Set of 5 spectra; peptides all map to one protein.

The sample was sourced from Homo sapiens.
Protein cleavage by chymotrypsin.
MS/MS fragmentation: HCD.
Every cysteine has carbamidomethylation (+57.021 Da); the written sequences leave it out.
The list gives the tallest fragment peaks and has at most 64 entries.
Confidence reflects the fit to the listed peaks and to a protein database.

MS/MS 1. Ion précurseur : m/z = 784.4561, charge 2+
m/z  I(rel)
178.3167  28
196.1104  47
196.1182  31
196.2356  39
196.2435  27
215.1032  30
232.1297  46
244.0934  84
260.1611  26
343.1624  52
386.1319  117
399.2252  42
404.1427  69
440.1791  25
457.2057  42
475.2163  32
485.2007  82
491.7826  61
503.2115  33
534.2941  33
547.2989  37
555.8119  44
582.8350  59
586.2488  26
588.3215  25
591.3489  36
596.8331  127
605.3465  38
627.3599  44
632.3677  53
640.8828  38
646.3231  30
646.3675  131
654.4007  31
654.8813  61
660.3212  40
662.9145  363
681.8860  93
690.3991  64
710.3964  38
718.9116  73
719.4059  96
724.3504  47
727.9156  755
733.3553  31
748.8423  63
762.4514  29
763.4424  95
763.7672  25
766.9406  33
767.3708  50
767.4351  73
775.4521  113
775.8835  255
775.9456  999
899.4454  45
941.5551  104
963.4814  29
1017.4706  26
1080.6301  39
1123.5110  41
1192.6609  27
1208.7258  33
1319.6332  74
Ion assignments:
ion	m/z
b2	244.09
y3	260.16
b3	343.16
b8++	491.78
b9-NH3++	547.30
b9++	555.81
b10-NH3++	596.83
b10++	605.35
b5	627.36
b11-NH3++	646.37
y12-NH3++	654.40
b11++	654.88
y12++	662.91
b12-NH3++	681.89
b12++	690.40
b13-NH3++	710.40
b13++	718.91
parent-H2O++	775.45
parent-NH3++	775.95
y9	941.56
y10-NH3	1080.63
b10-NH3	1192.66
y11-NH3	1208.73
Sequence: NEVKRAQRQVVAGL
P(correct): 99%

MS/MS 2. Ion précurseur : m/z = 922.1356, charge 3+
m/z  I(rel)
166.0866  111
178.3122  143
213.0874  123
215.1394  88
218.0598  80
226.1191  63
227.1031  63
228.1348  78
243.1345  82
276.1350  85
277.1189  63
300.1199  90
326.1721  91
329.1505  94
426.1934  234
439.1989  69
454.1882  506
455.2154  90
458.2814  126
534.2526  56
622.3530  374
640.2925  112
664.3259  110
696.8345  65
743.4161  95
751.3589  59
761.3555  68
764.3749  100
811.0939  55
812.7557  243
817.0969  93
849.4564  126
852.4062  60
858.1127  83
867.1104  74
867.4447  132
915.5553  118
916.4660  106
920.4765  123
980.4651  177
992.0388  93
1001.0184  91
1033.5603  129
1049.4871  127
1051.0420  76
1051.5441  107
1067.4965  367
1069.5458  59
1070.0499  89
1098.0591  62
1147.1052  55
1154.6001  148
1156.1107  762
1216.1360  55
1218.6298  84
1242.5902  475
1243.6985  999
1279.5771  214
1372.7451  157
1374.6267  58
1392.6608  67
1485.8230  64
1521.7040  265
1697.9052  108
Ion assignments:
ion	m/z
y1	166.09
PD internal	213.09
LE-CO internal	215.14
b2	218.06
EP internal	227.10
LE internal	243.13
SPD internal	300.12
PDL internal	326.17
y2	329.15
a4	426.19
y3-H2O	439.20
b4	454.19
PDLE internal	455.22
b10++	534.25
y10++	622.35
b12++	640.29
b6	664.33
b13++	696.83
y12++	743.42
b7	751.36
b14++	761.36
y6	764.37
y14++	849.46
b8	852.41
parent-NH3+++	916.47
y7	920.48
b9	980.47
b18++	1001.02
y8	1033.56
b10-H2O	1049.49
y18++	1051.04
y18++ isotope	1051.54
b10	1067.50
b19++	1069.55
b19++ isotope	1070.05
b20++	1098.06
y20-H2O++	1147.11
b21++	1154.60
y20++	1156.11
y21-NH3++	1216.14
b22++	1218.63
y10	1243.70
b12	1279.58
y11	1372.75
b13	1392.66
y12	1485.82
b14	1521.70
y14	1697.91
Sequence: GCVHPISTQSPDLEPILRHGIQYF
P(correct): 99%

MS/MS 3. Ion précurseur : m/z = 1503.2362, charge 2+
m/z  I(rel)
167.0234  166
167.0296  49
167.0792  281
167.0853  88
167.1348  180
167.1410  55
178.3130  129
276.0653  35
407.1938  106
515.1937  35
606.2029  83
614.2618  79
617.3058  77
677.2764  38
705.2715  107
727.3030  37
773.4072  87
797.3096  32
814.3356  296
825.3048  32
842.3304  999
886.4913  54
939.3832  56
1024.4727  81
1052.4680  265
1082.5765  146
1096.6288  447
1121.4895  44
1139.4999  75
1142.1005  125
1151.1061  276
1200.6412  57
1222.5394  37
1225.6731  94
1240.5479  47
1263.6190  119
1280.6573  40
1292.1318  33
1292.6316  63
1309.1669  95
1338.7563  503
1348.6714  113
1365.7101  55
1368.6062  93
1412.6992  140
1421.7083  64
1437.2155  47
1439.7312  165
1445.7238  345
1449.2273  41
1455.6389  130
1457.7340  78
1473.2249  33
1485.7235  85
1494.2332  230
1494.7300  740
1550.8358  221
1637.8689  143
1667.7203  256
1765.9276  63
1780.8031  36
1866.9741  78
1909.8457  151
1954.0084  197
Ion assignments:
ion	m/z
b2	276.07
b5	606.20
y5	617.31
a6	677.28
b6	705.27
y6	773.41
a7	814.34
b7	842.33
y7	886.49
b8	939.38
a9	1024.47
b9	1052.47
y19++	1082.58
y9	1096.63
b10-H2O	1121.49
b10	1139.50
y20-H2O++	1142.10
y20++	1151.11
y21++	1200.64
b11-H2O	1222.54
y10	1225.67
b11	1240.55
b22++	1263.62
y22++	1280.66
b23++	1292.13
b23++ isotope	1292.63
y23++	1309.17
y11	1338.76
b24++	1348.67
y24++	1365.71
b12	1368.61
b25++	1412.70
y25-NH3++	1437.22
y25++	1445.72
b13	1455.64
parent-H2O++	1494.23
parent-NH3++	1494.73
y13	1550.84
y14	1637.87
b15	1667.72
y15	1765.93
b16	1780.80
y16	1866.97
b17	1909.85
y17	1954.01
Sequence: DCLGCVHPISTQSPDLEPILRHGIQY
P(correct): 99%

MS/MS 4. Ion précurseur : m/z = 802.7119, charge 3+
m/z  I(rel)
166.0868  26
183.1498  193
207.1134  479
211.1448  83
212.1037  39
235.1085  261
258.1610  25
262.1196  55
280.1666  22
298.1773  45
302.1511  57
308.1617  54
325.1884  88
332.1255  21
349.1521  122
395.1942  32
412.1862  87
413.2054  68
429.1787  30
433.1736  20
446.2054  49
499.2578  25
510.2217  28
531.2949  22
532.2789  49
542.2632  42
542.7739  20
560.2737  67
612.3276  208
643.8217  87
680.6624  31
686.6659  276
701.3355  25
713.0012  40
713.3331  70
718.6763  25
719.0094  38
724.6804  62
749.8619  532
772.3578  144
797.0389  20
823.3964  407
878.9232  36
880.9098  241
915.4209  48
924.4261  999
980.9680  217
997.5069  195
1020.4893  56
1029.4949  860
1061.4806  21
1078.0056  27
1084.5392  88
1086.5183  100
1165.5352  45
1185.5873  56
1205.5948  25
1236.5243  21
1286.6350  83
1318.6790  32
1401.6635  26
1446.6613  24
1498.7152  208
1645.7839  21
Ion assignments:
ion	m/z
PI-CO internal	183.15
a2	207.11
PI internal	211.14
NP internal	212.10
b2	235.11
FN internal	262.12
PIS-H2O internal	280.17
PIS internal	298.18
y2	302.15
NPI internal	325.19
b3-NH3	332.13
b3	349.15
PISD internal	413.21
b4-NH3	429.18
b4	446.21
y8++	499.26
b5-NH3	542.26
y9++	542.77
PISDF internal	560.27
y5	612.33
y11++	643.82
y18+++	686.67
y12++	701.34
y19+++	724.68
y13++	749.86
y6	772.36
parent-NH3+++	797.04
y14++	823.40
y15++	880.91
y16-H2O++	915.42
y16++	924.43
y17++	980.97
y8	997.51
y18-H2O++	1020.49
y18++	1029.49
y19-NH3++	1078.01
y9	1084.54
y19++	1086.52
y10	1185.59
y11	1286.64
y12	1401.66
y13	1498.72
y14	1645.78
Sequence: SFNPISDFPDTTSPKCPGRPW
P(correct): 99%

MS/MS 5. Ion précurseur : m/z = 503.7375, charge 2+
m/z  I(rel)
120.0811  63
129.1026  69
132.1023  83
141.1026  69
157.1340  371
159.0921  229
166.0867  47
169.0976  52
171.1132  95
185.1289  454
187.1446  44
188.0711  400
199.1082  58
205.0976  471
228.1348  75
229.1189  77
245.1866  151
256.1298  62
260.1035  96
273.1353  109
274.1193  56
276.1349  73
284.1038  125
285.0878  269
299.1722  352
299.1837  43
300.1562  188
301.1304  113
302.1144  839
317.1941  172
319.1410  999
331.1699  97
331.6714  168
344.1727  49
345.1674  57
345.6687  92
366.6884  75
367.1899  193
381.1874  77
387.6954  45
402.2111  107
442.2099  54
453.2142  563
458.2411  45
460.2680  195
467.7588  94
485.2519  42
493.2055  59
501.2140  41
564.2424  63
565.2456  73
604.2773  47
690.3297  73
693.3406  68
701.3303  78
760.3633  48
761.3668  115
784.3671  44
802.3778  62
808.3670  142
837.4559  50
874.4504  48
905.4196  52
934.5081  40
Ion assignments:
ion	m/z
imm. W	159.09
a2	171.11
b2	199.11
y1	205.10
y7++	453.21
y5	693.34
b7-H2O	784.37
b7	802.38
y6	808.37
y7	905.42
Sequence: TPDCKSLW
P(correct): 99%

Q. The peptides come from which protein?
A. Kininogen-1 (KNG1, P01042).

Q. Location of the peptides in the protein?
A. DCLGCVHPISTQSPDLEPILRHGIQY (141-166), GCVHPISTQSPDLEPILRHGIQYF (144-167), NEVKRAQRQVVAGL (180-193), TPDCKSLW (215-222), SFNPISDFPDTTSPKCPGRPW (599-619).

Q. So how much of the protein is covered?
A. covered=70; length=644 residues; coverage=11%